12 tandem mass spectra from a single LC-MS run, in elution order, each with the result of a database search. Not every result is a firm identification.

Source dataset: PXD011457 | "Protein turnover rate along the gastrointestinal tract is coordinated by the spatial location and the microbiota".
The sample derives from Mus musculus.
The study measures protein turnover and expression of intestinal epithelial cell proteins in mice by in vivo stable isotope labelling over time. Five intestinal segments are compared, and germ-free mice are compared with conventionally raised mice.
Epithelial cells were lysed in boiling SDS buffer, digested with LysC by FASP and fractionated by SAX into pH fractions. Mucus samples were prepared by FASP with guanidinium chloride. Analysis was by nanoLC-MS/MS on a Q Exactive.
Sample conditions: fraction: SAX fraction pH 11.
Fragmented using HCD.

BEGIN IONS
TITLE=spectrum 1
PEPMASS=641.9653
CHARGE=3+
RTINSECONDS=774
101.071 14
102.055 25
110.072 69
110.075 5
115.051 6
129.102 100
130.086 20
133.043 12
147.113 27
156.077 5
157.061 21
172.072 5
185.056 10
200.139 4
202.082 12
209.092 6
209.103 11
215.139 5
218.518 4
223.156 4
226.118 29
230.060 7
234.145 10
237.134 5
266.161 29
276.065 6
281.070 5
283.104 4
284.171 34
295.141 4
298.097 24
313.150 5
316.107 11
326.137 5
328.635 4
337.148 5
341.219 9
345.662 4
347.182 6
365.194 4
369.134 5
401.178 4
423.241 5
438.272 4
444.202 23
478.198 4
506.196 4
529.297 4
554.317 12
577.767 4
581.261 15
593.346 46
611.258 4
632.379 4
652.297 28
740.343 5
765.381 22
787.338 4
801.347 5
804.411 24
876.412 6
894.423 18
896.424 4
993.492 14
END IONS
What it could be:
* SNKN(deam)GGNQEVEIAHC(cam)HK via the M+1 peak (prob. 0.70)
* SNKNGGN(deam)QEVEIAHC(cam)HK via the M+1 peak (prob. 0.15)
* anything else (prob. 0.15)
Annotated peaks (first sequence): 147.113 (y1+), 284.171 (y2+), 444.202 (y3+), 581.261 (y4+), 652.297 (y5+), 765.381 (y6+), 894.423 (y7+), 993.492 (y8+), 202.082 (b2+), 337.148 (b7++), 801.347 (b8+), 401.178 (b8++), 740.343 (b14++), 129.102 (y1-H2O+), 130.086 (y1-NH3+), 266.161 (y2-H2O+), 876.412 (y7-H2O+), 185.056 (b2-NH3+), 313.150 (b3-NH3+), 328.635 (b7-NH3++), 369.134 (internal AHC(cam)), 101.071 (Q immonium), 102.055 (E immonium), 110.072 (H immonium), 133.043 (C(cam) immonium)

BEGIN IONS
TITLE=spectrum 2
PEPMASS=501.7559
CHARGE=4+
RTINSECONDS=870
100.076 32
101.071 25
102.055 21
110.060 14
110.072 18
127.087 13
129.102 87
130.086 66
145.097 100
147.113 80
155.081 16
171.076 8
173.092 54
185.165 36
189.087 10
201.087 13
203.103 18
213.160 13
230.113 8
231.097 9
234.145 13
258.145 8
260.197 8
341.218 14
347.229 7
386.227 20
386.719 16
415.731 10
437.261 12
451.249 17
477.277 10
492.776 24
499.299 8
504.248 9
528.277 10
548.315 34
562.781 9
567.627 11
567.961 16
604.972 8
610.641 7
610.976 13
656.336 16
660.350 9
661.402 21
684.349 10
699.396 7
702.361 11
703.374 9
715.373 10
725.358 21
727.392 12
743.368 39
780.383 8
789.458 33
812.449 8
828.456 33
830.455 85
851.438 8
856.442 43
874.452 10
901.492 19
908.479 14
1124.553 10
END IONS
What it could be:
* ATESPRHVSESSGRSLSSK via the M+2 peak (prob. 0.90)
Annotated peaks: 147.113 (y1+), 234.145 (y2+), 908.479 (y9+), 1124.553 (y11+), 562.781 (y11++), 567.627 (y16+++), 610.641 (y17+++), 173.092 (b2+), 129.102 (y1-H2O+), 130.086 (y1-NH3+), 155.081 (b2-H2O+), 145.097 (a2+), 102.055 (E immonium), 110.072 (H immonium), 567.961 (y16+++ isotope), 610.976 (y17+++ isotope)

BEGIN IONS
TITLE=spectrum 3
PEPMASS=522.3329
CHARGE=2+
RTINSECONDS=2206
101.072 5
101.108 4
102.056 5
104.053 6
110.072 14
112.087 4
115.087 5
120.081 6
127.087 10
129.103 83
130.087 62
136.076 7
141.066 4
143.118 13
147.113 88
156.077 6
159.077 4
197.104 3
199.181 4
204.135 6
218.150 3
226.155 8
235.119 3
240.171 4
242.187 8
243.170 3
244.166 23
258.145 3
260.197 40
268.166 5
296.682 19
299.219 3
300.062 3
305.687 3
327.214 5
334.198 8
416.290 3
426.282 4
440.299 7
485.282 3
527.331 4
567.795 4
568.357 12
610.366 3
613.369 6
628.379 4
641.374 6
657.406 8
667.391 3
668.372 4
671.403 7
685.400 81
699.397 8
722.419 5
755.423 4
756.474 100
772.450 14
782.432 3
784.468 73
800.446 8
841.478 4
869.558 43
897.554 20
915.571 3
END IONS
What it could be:
* (cam)-RLVTTGVLK (prob. 0.60)
* anything else (prob. 0.40)
Annotated peaks: 147.113 (y1+), 260.197 (y2+), 416.290 (y4+), 327.214 (b2+), 426.282 (b3+), 527.331 (b4+), 628.379 (b5+), 685.400 (b6+), 784.468 (b7+), 897.554 (b8+), 129.103 (y1-H2O+), 130.087 (y1-NH3+), 242.187 (y2-H2O+), 243.170 (y2-NH3+), 610.366 (b5-H2O+), 305.687 (b5-H2O++), 667.391 (b6-H2O+), 668.372 (b6-NH3+), 334.198 (b6-H2O++), 299.219 (a2+), 657.406 (a6+), 756.474 (a7+), 869.558 (a8+), 141.066 (internal TG-H2O), 159.077 (internal TG), 258.145 (internal TGV), 101.108 (K immonium), 112.087 (R-NH3 immonium)

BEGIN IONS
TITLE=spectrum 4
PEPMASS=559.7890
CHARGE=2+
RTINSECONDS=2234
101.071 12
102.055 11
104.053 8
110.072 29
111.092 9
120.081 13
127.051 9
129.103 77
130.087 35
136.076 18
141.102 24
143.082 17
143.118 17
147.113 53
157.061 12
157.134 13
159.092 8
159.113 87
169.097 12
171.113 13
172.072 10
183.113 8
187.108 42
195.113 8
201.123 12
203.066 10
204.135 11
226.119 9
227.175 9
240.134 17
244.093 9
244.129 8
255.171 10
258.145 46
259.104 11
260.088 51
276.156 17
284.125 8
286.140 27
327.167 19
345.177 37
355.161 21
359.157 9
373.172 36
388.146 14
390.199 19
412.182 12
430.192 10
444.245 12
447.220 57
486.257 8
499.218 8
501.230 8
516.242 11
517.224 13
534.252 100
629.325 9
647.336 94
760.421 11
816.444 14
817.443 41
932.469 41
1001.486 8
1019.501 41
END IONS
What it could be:
* VSDGLLSGNEK (prob. 0.99)
Annotated peaks: 147.113 (y1+), 276.156 (y2+), 390.199 (y3+), 447.220 (y4+), 534.252 (y5+), 647.336 (y6+), 760.421 (y7+), 817.443 (y8+), 932.469 (y9+), 1019.501 (y10+), 187.108 (b2+), 359.157 (b4+), 129.103 (y1-H2O+), 130.087 (y1-NH3+), 258.145 (y2-H2O+), 373.172 (y3-NH3+), 430.192 (y4-NH3+), 516.242 (y5-H2O+), 517.224 (y5-NH3+), 629.325 (y6-H2O+), 1001.486 (y10-H2O+), 169.097 (b2-H2O+), 284.125 (b3-H2O+), 159.113 (a2+), 143.118 (internal GL-CO), 171.113 (internal GL), 172.072 (internal GN), 183.113 (internal LS-H2O), 201.123 (internal LS), 203.066 (internal SD), 227.175 (internal LL), 244.093 (internal NE), 259.104 (internal SGN), 260.088 (internal SDG), 286.140 (internal DGL), 388.146 (internal SGNE), 102.055 (E immonium)

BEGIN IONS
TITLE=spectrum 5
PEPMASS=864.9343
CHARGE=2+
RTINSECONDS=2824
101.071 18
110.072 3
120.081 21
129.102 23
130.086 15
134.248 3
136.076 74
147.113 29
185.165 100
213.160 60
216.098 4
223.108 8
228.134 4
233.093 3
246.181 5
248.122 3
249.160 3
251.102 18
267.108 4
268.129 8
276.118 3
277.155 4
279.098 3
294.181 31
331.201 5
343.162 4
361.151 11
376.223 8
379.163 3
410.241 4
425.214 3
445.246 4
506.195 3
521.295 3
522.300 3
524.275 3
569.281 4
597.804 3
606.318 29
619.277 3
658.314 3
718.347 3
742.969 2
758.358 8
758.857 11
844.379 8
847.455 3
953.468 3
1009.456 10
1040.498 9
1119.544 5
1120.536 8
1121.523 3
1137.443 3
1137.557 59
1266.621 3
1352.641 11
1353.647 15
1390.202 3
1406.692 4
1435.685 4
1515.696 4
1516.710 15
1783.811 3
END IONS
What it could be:
* VIYSQPSTRSEGEFK via the M+1 peak (prob. 0.99)
Annotated peaks: 147.113 (y1+), 294.181 (y2+), 953.468 (y8+), 1040.498 (y9+), 1137.557 (y10+), 569.281 (y10++), 1352.641 (y12+), 1515.696 (y13+), 758.358 (y13++), 213.160 (b2+), 376.223 (b3+), 129.102 (y1-H2O+), 130.086 (y1-NH3+), 277.155 (y2-NH3+), 1119.544 (y10-H2O+), 1120.536 (y10-NH3+), 445.246 (b4-H2O+), 185.165 (a2+), 216.098 (internal SQ), 223.108 (internal YS-CO), 233.093 (internal YS-H2O), 251.102 (internal YS), 361.151 (internal YSQ-H2O), 379.163 (internal YSQ), 658.314 (internal PSTRSE), 101.071 (Q immonium), 120.081 (F immonium), 136.076 (Y immonium), 758.857 (y13++ isotope), 1353.647 (y12+ isotope), 1516.710 (y13+ isotope)

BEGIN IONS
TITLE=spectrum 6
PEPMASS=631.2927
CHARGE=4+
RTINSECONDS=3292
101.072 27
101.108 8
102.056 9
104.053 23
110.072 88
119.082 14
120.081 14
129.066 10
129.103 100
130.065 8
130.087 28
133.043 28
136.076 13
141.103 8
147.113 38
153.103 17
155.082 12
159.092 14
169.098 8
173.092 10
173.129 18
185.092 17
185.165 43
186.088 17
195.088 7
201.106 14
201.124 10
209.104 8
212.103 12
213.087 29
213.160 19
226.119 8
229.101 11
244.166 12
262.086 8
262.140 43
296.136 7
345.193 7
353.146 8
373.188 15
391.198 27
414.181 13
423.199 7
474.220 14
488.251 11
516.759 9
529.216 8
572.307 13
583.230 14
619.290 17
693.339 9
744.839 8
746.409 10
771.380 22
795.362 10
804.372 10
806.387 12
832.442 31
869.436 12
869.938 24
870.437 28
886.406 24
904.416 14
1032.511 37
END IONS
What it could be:
* KFDPMGQQTC(cam)SAHPARFSPDDK via the M+2 peak (prob. 0.90)
Annotated peaks: 147.113 (y1+), 262.140 (y2+), 474.220 (y4+), 1032.511 (y9+), 516.759 (y9++), 391.198 (b3+), 488.251 (b4+), 619.290 (b5+), 804.372 (b7+), 129.103 (y1-H2O+), 130.087 (y1-NH3+), 229.101 (y4-NH3++), 373.188 (b3-H2O+), 101.108 (a1+), 296.136 (internal SAH), 414.181 (internal PMGQ), 101.072 (Q immonium), 104.053 (M immonium), 110.072 (H immonium), 120.081 (F immonium), 133.043 (C(cam) immonium)

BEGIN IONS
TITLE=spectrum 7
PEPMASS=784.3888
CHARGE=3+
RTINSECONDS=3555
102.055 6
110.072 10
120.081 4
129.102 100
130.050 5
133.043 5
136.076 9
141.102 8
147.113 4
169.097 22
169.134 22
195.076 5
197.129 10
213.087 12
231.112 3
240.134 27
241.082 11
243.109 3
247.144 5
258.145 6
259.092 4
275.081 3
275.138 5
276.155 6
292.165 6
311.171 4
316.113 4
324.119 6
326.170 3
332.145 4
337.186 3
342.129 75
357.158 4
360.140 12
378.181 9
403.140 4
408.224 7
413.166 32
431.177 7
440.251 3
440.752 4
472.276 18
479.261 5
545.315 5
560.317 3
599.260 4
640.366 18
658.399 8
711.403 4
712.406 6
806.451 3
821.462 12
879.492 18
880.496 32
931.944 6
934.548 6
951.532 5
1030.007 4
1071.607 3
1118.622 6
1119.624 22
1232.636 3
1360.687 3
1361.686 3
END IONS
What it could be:
* YKPVC(cam)N(deam)QVEC(cam)HLYLNQRK via the M+1 peak (prob. 0.70)
* YKPVC(cam)NQ(deam)VEC(cam)HLYLNQRK via the M+1 peak (prob. 0.20)
Annotated peaks (first sequence): 147.113 (y1+), 545.315 (y4+), 658.399 (y5+), 821.462 (y6+), 934.548 (y7+), 1071.607 (y8+), 1360.687 (y10+), 931.944 (y14++), 292.165 (b2+), 129.102 (y1-H2O+), 275.138 (b2-NH3+), 102.055 (E immonium), 110.072 (H immonium), 133.043 (C(cam) immonium), 136.076 (Y immonium), 1361.686 (y10+ isotope)

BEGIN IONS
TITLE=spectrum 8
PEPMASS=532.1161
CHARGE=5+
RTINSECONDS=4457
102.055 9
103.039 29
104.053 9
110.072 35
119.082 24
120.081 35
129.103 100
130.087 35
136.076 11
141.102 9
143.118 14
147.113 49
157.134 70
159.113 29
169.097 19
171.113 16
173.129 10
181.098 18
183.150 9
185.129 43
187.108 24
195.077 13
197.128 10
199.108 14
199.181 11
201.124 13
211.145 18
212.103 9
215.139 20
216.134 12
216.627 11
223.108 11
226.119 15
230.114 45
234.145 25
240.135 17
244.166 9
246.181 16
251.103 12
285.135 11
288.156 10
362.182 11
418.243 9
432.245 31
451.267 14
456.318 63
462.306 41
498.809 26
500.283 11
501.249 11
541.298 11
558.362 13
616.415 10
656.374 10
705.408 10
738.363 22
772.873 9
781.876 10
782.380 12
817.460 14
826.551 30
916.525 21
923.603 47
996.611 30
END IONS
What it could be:
* TQKPPQKPAPTVVSVTPTVKDPLVK via the M+1 peak (prob. 0.60)
* anything else (prob. 0.40)
Annotated peaks: 147.113 (y1+), 246.181 (y2+), 456.318 (y4+), 996.611 (y9+), 498.809 (y9++), 230.114 (b2+), 129.103 (y1-H2O+), 130.087 (y1-NH3+), 212.103 (b2-H2O+)

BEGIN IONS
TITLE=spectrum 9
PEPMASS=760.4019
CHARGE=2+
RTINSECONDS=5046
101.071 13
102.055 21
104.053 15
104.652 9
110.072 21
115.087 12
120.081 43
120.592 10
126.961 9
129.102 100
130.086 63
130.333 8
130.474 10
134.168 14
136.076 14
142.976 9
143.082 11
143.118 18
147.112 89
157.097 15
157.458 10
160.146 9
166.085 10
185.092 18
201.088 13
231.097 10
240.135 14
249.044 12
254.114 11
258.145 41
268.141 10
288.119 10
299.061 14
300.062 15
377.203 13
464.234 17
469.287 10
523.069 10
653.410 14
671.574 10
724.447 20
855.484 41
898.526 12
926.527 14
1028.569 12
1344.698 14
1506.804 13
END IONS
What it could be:
* AALGRALAMAESTEK via the M+1 peak (prob. 0.99)
Annotated peaks: 147.112 (y1+), 377.203 (y3+), 464.234 (y4+), 143.082 (b2+), 469.287 (b5+), 653.410 (b7+), 724.447 (b8+), 855.484 (b9+), 926.527 (b10+), 129.102 (y1-H2O+), 130.086 (y1-NH3+), 258.145 (y2-H2O+), 115.087 (a2+), 898.526 (a10+), 201.088 (internal AE), 231.097 (internal TE), 288.119 (internal AES), 102.055 (E immonium), 104.053 (M immonium)

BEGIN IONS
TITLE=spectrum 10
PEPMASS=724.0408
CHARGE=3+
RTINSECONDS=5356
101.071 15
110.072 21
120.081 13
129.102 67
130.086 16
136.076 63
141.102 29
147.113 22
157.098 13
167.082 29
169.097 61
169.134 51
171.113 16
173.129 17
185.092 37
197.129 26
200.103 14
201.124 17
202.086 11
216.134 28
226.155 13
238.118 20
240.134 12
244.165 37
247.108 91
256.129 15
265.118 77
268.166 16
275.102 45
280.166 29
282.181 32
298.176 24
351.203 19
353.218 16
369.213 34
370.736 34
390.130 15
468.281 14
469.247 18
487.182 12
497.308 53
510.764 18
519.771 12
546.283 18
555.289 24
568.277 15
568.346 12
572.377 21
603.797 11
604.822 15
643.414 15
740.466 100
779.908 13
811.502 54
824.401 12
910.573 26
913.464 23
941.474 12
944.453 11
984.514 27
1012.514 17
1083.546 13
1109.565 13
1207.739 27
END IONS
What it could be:
* AQLSRDLEALQAQQDFAHK via the M+1 peak (prob. 0.50)
* PSIKAAGNSSALGGQGTSGQPQR via the M+1 peak (prob. 0.05)
* anything else (prob. 0.45)
The fragments do not clearly separate these candidates.
Annotated peaks (first sequence): 147.113 (y1+), 944.453 (y8+), 200.103 (b2+), 913.464 (b8+), 984.514 (b9+), 129.102 (y1-H2O+), 130.086 (y1-NH3+), 604.822 (b11-NH3++), 101.071 (Q immonium), 110.072 (H immonium), 120.081 (F immonium)

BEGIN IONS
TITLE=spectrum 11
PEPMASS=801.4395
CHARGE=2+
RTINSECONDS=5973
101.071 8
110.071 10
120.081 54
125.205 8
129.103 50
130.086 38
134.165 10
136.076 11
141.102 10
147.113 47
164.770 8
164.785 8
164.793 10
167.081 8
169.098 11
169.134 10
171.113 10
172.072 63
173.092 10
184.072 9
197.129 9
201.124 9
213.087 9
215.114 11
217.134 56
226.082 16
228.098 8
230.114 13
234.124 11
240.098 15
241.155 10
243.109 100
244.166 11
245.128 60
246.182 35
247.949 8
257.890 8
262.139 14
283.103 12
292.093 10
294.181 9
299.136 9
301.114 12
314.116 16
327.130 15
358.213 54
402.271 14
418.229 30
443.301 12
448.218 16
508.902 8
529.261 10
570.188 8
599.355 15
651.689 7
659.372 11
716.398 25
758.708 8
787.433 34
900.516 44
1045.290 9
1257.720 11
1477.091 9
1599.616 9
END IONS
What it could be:
* NGATPFIIAGIQGDVK via the M+1 peak (prob. 0.99)
Annotated peaks: 147.113 (y1+), 246.182 (y2+), 418.229 (y4+), 659.372 (y6+), 716.398 (y7+), 787.433 (y8+), 900.516 (y9+), 1257.720 (y12+), 172.072 (b2+), 243.109 (b3+), 129.103 (y1-H2O+), 130.086 (y1-NH3+), 529.261 (y5-NH3+), 226.082 (b3-NH3+), 327.130 (b4-NH3+), 215.114 (a3+), 171.113 (internal GI), 173.092 (internal AT), 217.134 (internal PF-CO), 230.114 (internal GAT), 245.128 (internal PF), 301.114 (internal QGD), 358.213 (internal PFI), 599.355 (internal PFIIAG), 101.071 (Q immonium), 120.081 (F immonium)

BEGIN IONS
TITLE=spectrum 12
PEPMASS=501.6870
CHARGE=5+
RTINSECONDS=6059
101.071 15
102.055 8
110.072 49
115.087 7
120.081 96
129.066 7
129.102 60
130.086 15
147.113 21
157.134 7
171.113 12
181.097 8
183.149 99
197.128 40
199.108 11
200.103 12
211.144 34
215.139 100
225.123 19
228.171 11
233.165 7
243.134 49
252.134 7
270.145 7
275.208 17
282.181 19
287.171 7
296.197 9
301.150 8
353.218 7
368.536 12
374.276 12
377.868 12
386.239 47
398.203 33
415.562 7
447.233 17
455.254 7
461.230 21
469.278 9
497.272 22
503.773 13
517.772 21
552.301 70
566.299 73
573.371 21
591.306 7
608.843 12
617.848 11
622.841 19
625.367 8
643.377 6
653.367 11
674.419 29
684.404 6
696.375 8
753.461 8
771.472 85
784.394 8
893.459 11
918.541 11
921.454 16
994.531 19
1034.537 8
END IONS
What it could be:
* ELVPIAAQLDREHLFPTAQVKK via the M+1 peak (prob. 0.90)
Annotated peaks: 147.113 (y1+), 275.208 (y2+), 374.276 (y3+), 573.371 (y5+), 674.419 (y6+), 771.472 (y7+), 386.239 (y7++), 918.541 (y8+), 243.134 (b2+), 129.102 (y1-H2O+), 130.086 (y1-NH3+), 753.461 (y7-H2O+), 225.123 (b2-H2O+), 102.055 (a1+), 215.139 (a2+), 171.113 (internal PT-CO), 181.097 (internal PT-H2O), 183.149 (internal PI-CO), 197.128 (internal VP), 199.108 (internal PT), 200.103 (internal AQ), 211.144 (internal PI), 228.171 (internal VK), 252.134 (internal PTA-H2O), 270.145 (internal PTA), 282.181 (internal PIA), 301.150 (internal TAQ), 353.218 (internal PIAA), 398.203 (internal PTAQ), 497.272 (internal PTAQV), 625.367 (internal PTAQVK), 101.071 (Q immonium), 110.072 (H immonium), 120.081 (F immonium)